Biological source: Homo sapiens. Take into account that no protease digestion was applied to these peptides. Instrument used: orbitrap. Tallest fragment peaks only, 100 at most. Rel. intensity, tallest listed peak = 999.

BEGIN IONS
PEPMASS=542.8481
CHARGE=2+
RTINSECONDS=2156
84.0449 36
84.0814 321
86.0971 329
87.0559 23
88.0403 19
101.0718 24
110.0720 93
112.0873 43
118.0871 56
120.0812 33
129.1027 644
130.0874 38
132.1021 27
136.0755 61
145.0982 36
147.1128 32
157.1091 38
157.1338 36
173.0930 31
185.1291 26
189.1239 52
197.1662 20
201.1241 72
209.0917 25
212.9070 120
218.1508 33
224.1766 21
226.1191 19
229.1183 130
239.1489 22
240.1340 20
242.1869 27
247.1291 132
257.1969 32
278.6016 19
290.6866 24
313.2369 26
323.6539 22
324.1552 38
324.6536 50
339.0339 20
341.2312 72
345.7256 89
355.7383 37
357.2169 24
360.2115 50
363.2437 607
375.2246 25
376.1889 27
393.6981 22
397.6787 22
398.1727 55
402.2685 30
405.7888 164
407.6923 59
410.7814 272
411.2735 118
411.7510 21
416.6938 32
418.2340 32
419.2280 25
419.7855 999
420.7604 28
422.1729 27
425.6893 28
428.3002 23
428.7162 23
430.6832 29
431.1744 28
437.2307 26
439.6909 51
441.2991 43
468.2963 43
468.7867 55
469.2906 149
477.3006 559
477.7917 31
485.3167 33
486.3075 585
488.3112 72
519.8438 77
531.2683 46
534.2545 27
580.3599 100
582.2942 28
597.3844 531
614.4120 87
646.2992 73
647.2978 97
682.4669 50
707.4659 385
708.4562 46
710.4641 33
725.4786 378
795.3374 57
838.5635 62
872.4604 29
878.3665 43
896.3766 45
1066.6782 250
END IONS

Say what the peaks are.
immonium Q-NH3 at 84.0449 | immonium K-NH3 at 84.0814 | immonium L/I at 86.0971 | immonium D at 88.0403 | immonium Q at 101.0718 | immonium R-NH3 at 112.0873 | y1 at 132.1021 | int(AI-CO) at 157.1338 | int(AI) at 185.1291 | y2-H2O at 229.1183 | int(KI) at 242.1869 | y2 at 247.1291 | int(KK) at 257.1969 | a3 at 313.2369 | b3 at 341.2312 | int(KID) at 357.2169 | y3 at 360.2115 | b6 2+ at 363.2437 | b7-H2O 2+ at 410.7814 | b7-NH3 2+ at 411.2735 | b7 2+ at 419.7855 | y7-NH3 2+ at 420.7604 | b8-H2O 2+ at 468.2963 | b8-NH3 2+ at 468.7867 | b4 at 469.2906 | b8 2+ at 477.3006 | y4 at 488.3112 | b5-NH3 at 580.3599 | b5 at 597.3844 | b6-H2O at 707.4659 | b6-NH3 at 708.4562 | b6 at 725.4786 | b7 at 838.5635

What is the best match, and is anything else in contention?
RAIQKKIDL, probability 99%